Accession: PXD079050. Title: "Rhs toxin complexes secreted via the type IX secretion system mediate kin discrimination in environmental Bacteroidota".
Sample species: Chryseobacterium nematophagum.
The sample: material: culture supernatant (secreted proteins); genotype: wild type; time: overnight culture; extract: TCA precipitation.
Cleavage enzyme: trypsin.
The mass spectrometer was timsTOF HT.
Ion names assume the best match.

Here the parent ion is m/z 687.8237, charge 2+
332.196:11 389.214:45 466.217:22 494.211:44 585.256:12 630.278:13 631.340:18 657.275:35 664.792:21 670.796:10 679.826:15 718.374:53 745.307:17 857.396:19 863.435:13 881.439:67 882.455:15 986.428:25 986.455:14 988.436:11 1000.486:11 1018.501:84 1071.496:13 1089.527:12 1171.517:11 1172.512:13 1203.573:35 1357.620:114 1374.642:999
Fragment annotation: 332.196 y3 +QGK, 389.214 y4 +G, 631.340 y6 +LE, 718.374 y7 +S, 881.439 y8 +Y, 1018.501 y9 +H, 1089.527 y10 +A, 1203.573 y11 +N, 494.211 b5, 657.275 b6 +Y, 857.396 b8 +SL, 986.428 b9 +E, 1171.517 b11 +GQ, 863.435 y8-H2O, 1000.486 y9-H2O, 466.217 a5, 1374.642 prec, 1172.512 b11 iso1
Proposed sequence: GNNAHYSLEGQGK
Confidence in the match: confident
Alternatives: none close
Formula: C57H87N19O21
Calculated mass: 1373.6324 Da
Mass error: +0.3 ppm
Matched intensity: 86%
Measured neutral mass: 1373.633 Da
Order taken from the database: G1-N2, G12-K13